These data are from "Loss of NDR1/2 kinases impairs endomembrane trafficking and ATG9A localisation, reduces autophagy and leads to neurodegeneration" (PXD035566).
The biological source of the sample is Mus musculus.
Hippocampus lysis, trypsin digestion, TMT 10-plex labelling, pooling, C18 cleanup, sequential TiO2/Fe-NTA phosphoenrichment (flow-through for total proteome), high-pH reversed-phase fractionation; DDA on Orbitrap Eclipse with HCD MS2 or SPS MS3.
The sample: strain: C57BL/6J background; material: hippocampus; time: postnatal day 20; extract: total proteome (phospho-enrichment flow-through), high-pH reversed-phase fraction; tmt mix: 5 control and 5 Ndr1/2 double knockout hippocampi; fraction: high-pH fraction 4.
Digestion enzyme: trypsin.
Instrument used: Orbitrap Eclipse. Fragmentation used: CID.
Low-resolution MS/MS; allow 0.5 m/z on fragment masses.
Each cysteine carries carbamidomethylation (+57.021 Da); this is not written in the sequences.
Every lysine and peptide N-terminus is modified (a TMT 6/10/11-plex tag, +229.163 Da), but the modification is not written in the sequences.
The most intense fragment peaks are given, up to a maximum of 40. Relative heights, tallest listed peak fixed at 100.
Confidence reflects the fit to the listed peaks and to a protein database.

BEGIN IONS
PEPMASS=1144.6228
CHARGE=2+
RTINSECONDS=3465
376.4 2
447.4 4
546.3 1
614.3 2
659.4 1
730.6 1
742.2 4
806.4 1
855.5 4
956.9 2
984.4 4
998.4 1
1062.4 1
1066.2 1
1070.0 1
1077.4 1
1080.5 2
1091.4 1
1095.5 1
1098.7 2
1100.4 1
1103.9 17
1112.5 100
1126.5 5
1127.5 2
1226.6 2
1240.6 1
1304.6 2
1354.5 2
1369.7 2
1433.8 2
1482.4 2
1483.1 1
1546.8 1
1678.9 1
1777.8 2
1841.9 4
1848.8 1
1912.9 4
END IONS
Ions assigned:
376.4 → y1 +K
447.4 → y2 +A
546.3 → y3 +V
659.4 → y4 +L
806.4 → y5 +M(ox)
1304.6 → y9
1433.8 → y10 +E
614.3 → b3 +QQQ
742.2 → b4 +Q
855.5 → b5 +I
984.4 → b6 +E
1098.7 → b7 +N
1226.6 → b8 +Q
1841.9 → b13
1080.5 → b7-H2O
Peptide: QQQQIENQQQM(ox)LVAK (very strong)
PTMs: oxidation on M11 | Calculated mass: 2287.2360 Da | Bonds covered: 11 of 14 | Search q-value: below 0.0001 | Species: Mus musculus | Measured neutral mass: 2287.231 Da | Order not shown by the fragments: Q1-Q3